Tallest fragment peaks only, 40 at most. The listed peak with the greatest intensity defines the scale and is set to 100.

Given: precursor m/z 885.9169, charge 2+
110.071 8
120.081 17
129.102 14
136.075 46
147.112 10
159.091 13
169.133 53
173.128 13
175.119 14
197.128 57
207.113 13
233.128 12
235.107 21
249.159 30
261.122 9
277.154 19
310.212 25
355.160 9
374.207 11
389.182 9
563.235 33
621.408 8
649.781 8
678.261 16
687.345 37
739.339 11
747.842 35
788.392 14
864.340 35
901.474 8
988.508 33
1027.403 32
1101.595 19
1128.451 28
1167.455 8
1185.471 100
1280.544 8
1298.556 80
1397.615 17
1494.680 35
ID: IYPVLGTYWDNC[Carbamidomethyl]NR
Confidence: high, 99%
Calculated mass: 1769.8195 Da
Bond coverage: 10 of 13
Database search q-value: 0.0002
Organism: Homo sapiens
Neutral mass: 1769.819 Da
Fragment ions:
136.075  imm Y
159.091  imm W
169.133  int(PV-CO)
175.119  y1
197.128  int(PV)
233.128  int(YP-CO)
249.159  a2
261.122  int(YP)
277.154  b2
310.212  int(PVL)
374.207  b3
563.235  y4
649.781  y10++
678.261  y5
747.842  y12++
864.340  y6
1027.403  y7
1128.451  y8
1167.455  y9-H2O
1185.471  y9
1280.544  y10-H2O
1298.556  y10
1397.615  y11
1494.680  y12

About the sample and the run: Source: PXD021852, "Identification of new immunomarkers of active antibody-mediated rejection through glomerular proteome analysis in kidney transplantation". In terms of species, the sample is from Homo sapiens. The sample: material: laser-microdissected glomeruli from FFPE kidney allograft biopsy. Peptides were produced with trypsin as the protease. Mass spectrometer: Orbitrap Fusion Lumos.